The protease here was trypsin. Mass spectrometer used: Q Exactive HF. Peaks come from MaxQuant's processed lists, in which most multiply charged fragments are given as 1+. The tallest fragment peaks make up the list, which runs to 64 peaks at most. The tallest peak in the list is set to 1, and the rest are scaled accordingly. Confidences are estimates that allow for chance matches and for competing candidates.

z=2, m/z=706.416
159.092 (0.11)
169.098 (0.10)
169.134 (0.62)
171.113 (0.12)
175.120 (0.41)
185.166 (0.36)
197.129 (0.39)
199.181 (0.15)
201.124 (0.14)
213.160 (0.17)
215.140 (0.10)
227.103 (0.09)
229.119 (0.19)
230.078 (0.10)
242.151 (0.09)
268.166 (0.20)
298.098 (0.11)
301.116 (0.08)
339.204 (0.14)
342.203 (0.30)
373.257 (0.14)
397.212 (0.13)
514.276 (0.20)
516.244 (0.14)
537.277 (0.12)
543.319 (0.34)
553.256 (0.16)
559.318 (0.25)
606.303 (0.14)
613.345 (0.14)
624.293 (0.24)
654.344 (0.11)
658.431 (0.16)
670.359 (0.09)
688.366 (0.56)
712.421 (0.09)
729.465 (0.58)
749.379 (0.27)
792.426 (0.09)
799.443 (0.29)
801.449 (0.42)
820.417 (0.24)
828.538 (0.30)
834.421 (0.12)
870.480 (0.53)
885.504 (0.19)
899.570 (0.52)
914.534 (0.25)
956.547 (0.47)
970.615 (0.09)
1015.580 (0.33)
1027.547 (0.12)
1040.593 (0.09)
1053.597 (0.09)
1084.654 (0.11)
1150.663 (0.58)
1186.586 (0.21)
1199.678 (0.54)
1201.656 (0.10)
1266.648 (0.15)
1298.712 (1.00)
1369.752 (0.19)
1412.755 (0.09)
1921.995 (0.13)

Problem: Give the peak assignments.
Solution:
729.465 y7
1199.678 y12
899.570 y9
175.120 y1
185.166 a2
828.538 y8
213.160 b2
658.431 y6
1084.654 y11
242.151 internal AAV
970.615 y10
301.116 internal DNA

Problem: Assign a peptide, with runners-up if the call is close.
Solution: VIDNAAVAVASLLR - confident

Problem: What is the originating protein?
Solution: 2-methylcitrate dehydratase (prpD, A0ABY3YSM0), residues 47 to 60.